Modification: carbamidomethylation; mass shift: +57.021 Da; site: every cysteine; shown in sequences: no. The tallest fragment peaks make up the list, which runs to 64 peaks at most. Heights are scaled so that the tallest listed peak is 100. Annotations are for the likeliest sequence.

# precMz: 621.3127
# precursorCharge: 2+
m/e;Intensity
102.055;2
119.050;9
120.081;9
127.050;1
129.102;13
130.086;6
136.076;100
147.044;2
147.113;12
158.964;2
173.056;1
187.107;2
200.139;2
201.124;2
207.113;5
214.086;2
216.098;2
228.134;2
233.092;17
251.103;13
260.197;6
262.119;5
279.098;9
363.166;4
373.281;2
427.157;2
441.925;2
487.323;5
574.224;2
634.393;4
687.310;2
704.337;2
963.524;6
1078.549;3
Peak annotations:
y1: 147.113
y2: 260.197
y3: 373.281
y4: 487.323
y5: 634.393
y9: 963.524
y10: 1078.549
b2: 279.098
y1-H2O: 129.102
y1-NH3: 130.086
a2: 251.103
internal DG: 173.056
internal NI-CO: 200.139
internal NT: 216.098
internal NI: 228.134
internal FN: 262.119
internal NTF: 363.166
Imm-F: 120.081
Imm-Y: 136.076
Sequence: YDGGNTFNILK (99%)
Mods: none
Chemical formula: C56H84N14O18
Calculated mass: 1240.6088 Da
Share of listed intensity explained: 79%
Backbone bonds with an ion: 7 of 10
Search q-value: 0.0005
Neutral mass: 1240.611 Da
Order not shown by the fragments: G3-T6

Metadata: The sample originates from Rattus norvegicus. Sample details: method: nanoLC-MS/MS, data-dependent acquisition, label-free. Proteins were proteolysed with trypsin.